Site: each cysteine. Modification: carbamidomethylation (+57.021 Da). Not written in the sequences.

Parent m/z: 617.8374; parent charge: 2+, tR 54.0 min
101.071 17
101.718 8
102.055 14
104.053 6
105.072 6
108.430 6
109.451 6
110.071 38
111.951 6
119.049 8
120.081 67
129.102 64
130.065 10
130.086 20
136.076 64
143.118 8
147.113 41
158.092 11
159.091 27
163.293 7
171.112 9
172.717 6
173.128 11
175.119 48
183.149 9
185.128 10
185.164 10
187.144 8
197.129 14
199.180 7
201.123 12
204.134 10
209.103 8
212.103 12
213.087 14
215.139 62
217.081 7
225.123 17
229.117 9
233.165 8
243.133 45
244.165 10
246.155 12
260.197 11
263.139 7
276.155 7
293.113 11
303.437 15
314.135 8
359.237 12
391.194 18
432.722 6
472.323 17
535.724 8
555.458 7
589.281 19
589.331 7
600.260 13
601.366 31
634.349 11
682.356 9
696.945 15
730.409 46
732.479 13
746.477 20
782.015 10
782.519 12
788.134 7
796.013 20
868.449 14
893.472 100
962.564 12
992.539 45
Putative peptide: ELVYEELLAR
ID confidence: secure
Molecular formula: C56H91N13O18; Error: -0.2 ppm; Share of listed intensity explained: 40%; Bonds covered: 8 of 9; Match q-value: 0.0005; From protein: Inter-alpha-trypsin inhibitor heavy chain H4 (ITIH4, Q3T052); Precursor neutral mass: 1233.660 Da
Peak labels:
a1 102.055
Y immonium 136.076
y1-NH3 158.092
y1 175.119
a2 215.139
b2-H2O 225.123
b2 243.133
y2 246.155
y3 359.237
y4 472.323
y5 601.366
y6 730.409
y7 893.472
y8 992.539

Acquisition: Organisms in this study: Homo sapiens and Mycobacterium tuberculosis H37Rv. Recorded for this sample: material: exhaled breath condensate; extract: total protein, trypsin digest. Enzyme used for proteolysis: trypsin. Instrument | Q Exactive HF-X.